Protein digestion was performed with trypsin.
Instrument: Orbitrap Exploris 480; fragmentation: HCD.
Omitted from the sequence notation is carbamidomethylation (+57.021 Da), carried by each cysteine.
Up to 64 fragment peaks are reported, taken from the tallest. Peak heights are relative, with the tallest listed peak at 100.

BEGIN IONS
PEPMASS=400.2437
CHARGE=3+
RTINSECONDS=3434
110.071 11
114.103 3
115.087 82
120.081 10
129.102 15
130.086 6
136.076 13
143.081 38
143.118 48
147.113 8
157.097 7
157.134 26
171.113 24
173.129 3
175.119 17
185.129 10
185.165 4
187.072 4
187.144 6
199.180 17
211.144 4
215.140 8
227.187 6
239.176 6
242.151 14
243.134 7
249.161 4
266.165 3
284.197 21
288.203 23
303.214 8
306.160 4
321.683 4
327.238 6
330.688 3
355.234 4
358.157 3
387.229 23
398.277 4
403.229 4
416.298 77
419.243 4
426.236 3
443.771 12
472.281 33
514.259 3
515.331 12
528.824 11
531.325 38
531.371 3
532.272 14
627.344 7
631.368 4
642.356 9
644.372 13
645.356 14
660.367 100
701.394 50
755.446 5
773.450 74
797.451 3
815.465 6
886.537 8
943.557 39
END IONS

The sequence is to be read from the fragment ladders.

Precursor at m/z 400.2437 and 3+, hence neutral mass 1197.709 Da.

From a start of water plus a proton (19.018), the y ions read from the C-terminal end:
y1 147.113: +128.095 = K
y2 303.214: +156.101 = R
y3 416.298: +113.084 = L/I
y4 531.325: +115.027 = D
y5 660.367: +129.042 = E
y6 773.450: +113.083 = L/I
y7 886.537: +113.087 = L/I
y8 943.557: +57.020 = G
End of the y ladder to MH+: 255.16 = perhaps R + V (order unknown)

That gives [255.16]GLLEDLRK; these steps do not settle the rest. Each L may be isoleucine.

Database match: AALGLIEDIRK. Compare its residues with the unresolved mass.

The gap of 255.16 is AAL, calculated 255.158.
Calculated mass 1197.708 Da; observed 1197.709 Da.

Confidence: almost certain, 99%
Peaks accounted for: y5 at 660.367, a2 at 115.087, y3 at 416.298, y6 at 773.450, int LG-CO at 143.118, y8 at 943.557, y4 at 531.325, b2 at 143.081, y8^2 at 472.281, int AL-CO at 157.134, int LG at 171.113, y6^2 at 387.229, int LGL at 284.197, y1-H2O at 129.102, int ALG at 242.151, y7^2 at 443.771, y9^2 at 528.824, int AL at 185.129, y5-H2O at 642.356, y2 at 303.214, int IE-CO at 215.140, y1 at 147.113, y7 at 886.537, int IE at 243.134, y1-NH3 at 130.086, y6-H2O at 755.446, y5-H2O^2 at 321.683, int ALGL at 355.234, int EDIR at 514.259, y4^2 at 266.165, y5^2 at 330.688